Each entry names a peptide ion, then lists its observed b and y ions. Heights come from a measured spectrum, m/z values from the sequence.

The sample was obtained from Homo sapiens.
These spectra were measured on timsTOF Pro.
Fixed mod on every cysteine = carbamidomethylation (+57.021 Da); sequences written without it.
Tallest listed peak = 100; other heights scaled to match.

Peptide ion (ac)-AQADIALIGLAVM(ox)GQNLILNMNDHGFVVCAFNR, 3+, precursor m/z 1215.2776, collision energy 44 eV
[1552.2855, 14] "y28(2+)"; [1516.7670, 82] "y27(2+)"; [1403.6830, 83] "y25(2+)"; [1321.6106, 73] "y11"; [1318.6301, 53] "y23(2+)";
[1283.1116, 37] "y22(2+)"; [1233.5774, 68] "y21(2+)"; [1160.0597, 29] "y20(2+)"; [1079.6095, 38] "b11"; [1012.5033, 59] "y8";
[1008.5724, 74] "b10"; [897.4141, 53] "y15(2+)"; [895.4883, 79] "b9"; [838.4669, 51] "b8"; [725.3828, 100] "b7";
[612.2988, 91] "b6"; [541.2617, 86] "b5"; [428.1776, 88] "b4"

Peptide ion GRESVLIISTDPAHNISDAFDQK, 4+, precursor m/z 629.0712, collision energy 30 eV
[1342.6385, 11] "y12"; [1245.5858, 9] "y11"; [1174.5487, 24] "y10"; [1037.4899, 34] "y9"; [923.4469, 12] "y8";
[879.9183, 37] "y16(2+)"; [868.5251, 68] "b8"; [823.3763, 47] "y15(2+)"; [810.3629, 80] "y7"; [795.9153, 81] "b15(2+)";
[779.8602, 21] "y14(2+)"; [755.4410, 56] "b7"; [729.3364, 42] "y13(2+)"; [723.3308, 21] "y6"; [671.8229, 57] "y12(2+)";
[642.3569, 100] "b6"; [623.2966, 9] "y11(2+)"; [529.2729, 32] "b5"; [430.2045, 53] "b4"; [390.1983, 20] "y3";
[275.1714, 54] "y2"

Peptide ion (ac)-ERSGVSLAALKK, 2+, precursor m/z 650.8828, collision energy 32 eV
[1154.6528, 20] "b11"; [1026.5579, 67] "b10"; [913.4738, 100] "b9"; [842.4366, 57] "b8"; [771.3995, 75] "b7";
[658.3155, 36] "b6"; [643.4501, 41] "y6"; [459.3289, 38] "y4"; [415.1936, 15] "b3"; [388.2918, 89] "y3"

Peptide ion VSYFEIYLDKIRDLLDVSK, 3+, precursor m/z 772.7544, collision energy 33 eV
[1186.7155, 37] "y10"; [945.5364, 34] "y8"; [910.5118, 58] "y15(2+)"; [789.4485, 79] "y13(2+)"; [651.3748, 100] "y11(2+)";
[593.8613, 93] "y10(2+)"; [497.2395, 56] "b4"; [333.2133, 67] "y3"

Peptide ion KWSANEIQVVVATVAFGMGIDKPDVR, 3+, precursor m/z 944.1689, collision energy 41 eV
[1505.7781, 50] "y14"; [1404.7303, 33] "y13"; [1328.6938, 47] "b25(2+)"; [1325.7212, 50] "b12"; [1305.6620, 28] "y12";
[1279.1595, 53] "b24(2+)"; [1258.6625, 11] "y24(2+)"; [1234.6249, 12] "y11"; [1215.1465, 23] "y23(2+)"; [1179.6279, 44] "y22(2+)";
[1155.6157, 33] "b10"; [1087.5564, 26] "y10"; [1056.5472, 23] "b9"; [1030.5350, 62] "y9"; [957.4789, 51] "b8";
[937.5139, 72] "y18(2+)"; [899.4945, 26] "y8"; [872.4750, 50] "b16(2+)"; [729.3890, 36] "y6"; [716.3362, 22] "b6";
[713.8881, 33] "b13(2+)"; [627.8457, 61] "b11(2+)"; [614.3621, 60] "y5"; [578.3115, 100] "b10(2+)"; [486.2671, 62] "y4";
[315.1815, 50] "b2"; [274.1874, 72] "y2"

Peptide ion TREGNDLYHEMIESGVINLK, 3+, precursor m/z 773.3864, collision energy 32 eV
[1369.7144, 17] "y12"; [1346.5793, 15] "b11"; [1232.6555, 20] "y11"; [1103.6129, 24] "y10"; [1086.5232, 17] "b19(2+)";
[1086.4963, 29] "b9"; [1031.0015, 8] "y18(2+)"; [1029.9811, 35] "b18(2+)"; [972.9597, 37] "b17(2+)"; [972.5724, 38] "y9";
[949.4374, 55] "b8"; [916.4176, 14] "b16(2+)"; [866.8834, 36] "b15(2+)"; [859.4883, 46] "y8"; [838.3727, 47] "b14(2+)";
[823.4346, 49] "y14(2+)"; [794.8566, 7] "b13(2+)"; [786.3741, 27] "b7"; [766.8925, 30] "y13(2+)"; [730.4457, 38] "y7";
[730.3354, 64] "b12(2+)"; [685.3608, 39] "y12(2+)"; [673.7933, 49] "b11(2+)"; [673.2900, 54] "b6"; [643.4138, 17] "y6";
[616.8314, 33] "y11(2+)"; [608.2731, 79] "b10(2+)"; [586.3923, 50] "y5"; [558.2631, 9] "b5"; [543.7518, 100] "b9(2+)";
[487.3239, 22] "y4"; [393.6907, 61] "b7(2+)"; [374.2398, 35] "y3"

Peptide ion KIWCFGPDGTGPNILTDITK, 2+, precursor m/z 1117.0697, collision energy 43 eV
[1656.8203, 75] "b15"; [1229.6736, 29] "y12"; [1162.5350, 81] "b10"; [1071.6045, 59] "y10"; [1004.4658, 94] "b8";
[792.3862, 85] "b6"; [735.3647, 51] "b5"; [588.2963, 88] "b4"; [361.2445, 100] "y3"

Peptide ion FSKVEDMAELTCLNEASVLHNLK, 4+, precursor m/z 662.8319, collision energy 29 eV
[1237.6899, 26] "y11"; [1124.6058, 19] "y10"; [1037.4608, 7] "b9"; [1010.5629, 20] "y9"; [908.4182, 29] "b8";
[881.5203, 54] "y8"; [870.9511, 54] "y15(2+)"; [837.3811, 20] "b7"; [810.4832, 34] "y7"; [806.4298, 14] "y14(2+)";
[749.8878, 100] "y13(2+)"; [723.4512, 8] "y6"; [706.3406, 40] "b6"; [699.3639, 79] "y12(2+)"; [626.2999, 18] "b11(2+)";
[624.3828, 40] "y5"; [619.3486, 59] "y11(2+)"; [591.3137, 8] "b5"; [562.8066, 56] "y10(2+)"; [519.2341, 22] "b9(2+)";
[511.2987, 7] "y4"; [505.7851, 19] "y9(2+)"; [462.2711, 19] "b4"; [454.7128, 66] "b8(2+)"; [441.2638, 34] "y8(2+)";
[419.1942, 34] "b7(2+)"; [374.2398, 48] "y3"; [363.2027, 30] "b3"; [312.6950, 87] "y5(2+)"